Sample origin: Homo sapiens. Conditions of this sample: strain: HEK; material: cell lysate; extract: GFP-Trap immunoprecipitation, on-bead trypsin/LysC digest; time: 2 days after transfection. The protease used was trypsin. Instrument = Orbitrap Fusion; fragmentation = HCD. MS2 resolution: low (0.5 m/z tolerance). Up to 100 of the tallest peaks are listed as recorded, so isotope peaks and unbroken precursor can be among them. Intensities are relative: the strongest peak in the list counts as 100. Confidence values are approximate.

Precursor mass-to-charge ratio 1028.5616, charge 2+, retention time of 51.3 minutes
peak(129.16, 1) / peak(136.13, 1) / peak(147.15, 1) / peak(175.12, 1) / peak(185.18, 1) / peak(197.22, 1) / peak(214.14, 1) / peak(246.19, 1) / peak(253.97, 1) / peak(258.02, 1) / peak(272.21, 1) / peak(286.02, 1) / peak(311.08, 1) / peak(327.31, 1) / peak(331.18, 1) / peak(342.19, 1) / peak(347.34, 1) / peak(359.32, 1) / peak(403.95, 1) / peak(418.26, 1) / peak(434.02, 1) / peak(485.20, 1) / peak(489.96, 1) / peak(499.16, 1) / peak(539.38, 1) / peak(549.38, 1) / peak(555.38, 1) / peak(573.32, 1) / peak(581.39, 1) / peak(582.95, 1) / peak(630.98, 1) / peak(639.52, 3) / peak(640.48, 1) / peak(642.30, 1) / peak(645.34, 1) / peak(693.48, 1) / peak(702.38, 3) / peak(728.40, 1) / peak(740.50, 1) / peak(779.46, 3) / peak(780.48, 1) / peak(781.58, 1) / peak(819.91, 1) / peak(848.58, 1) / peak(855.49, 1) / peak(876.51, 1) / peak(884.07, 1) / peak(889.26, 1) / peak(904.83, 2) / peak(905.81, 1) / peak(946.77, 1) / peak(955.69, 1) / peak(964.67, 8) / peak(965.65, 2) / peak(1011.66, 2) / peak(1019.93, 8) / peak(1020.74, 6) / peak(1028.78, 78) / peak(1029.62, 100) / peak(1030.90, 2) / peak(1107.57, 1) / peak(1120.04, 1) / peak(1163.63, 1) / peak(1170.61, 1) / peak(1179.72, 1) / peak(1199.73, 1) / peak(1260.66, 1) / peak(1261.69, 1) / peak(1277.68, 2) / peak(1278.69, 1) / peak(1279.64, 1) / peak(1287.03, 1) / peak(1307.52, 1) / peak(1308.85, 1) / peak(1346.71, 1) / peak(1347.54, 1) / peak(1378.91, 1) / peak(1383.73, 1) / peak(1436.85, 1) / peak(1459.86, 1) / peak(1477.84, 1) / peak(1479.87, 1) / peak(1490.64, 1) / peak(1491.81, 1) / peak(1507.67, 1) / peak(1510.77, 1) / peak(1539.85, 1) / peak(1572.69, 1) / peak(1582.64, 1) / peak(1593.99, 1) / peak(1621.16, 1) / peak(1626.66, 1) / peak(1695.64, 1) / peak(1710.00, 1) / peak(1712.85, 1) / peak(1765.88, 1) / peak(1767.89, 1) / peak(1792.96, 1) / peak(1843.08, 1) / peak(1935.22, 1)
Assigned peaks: [(147.15, "y1"), (246.19, "y2"), (347.34, "y3"), (418.26, "y4"), (549.38, "y5"), (779.46, "y7"), (1107.57, "y11"), (1346.71, "y14"), (1459.86, "y15"), (1843.08, "y18"), (214.14, "b2"), (327.31, "b3"), (1277.68, "b13"), (639.52, "b13²⁺"), (1507.67, "b15"), (1710.00, "b17"), (855.49, "b17²⁺"), (955.69, "b19²⁺"), (129.16, "y1-H2O"), (876.51, "y8-H2O"), (1712.85, "y17-NH3"), (197.22, "b2-NH3"), (693.48, "b6-NH3"), (1260.66, "b13-NH3"), (1490.64, "b15-NH3"), (1792.96, "b18-H2O"), (1479.87, "a15"), (1019.93, "precursor-H2O²⁺"), (780.48, "y7+i"), (1261.69, "b13-NH3+i"), (1278.69, "b13+i"), (1347.54, "y14+i"), (1491.81, "b15-NH3+i")]
Best candidate: GRLNRLPAAGVGDMVMATVK, 99%
Mass error: +0.2 ppm | Bond coverage: 11 of 19 | Source protein: Large ribosomal subunit protein uL14 (RPL23, P62829) | Protein's organism: Homo sapiens | Residues the ladder does not order: G1-R2, N4-R5, P7-A9, G10-D13, M14-V15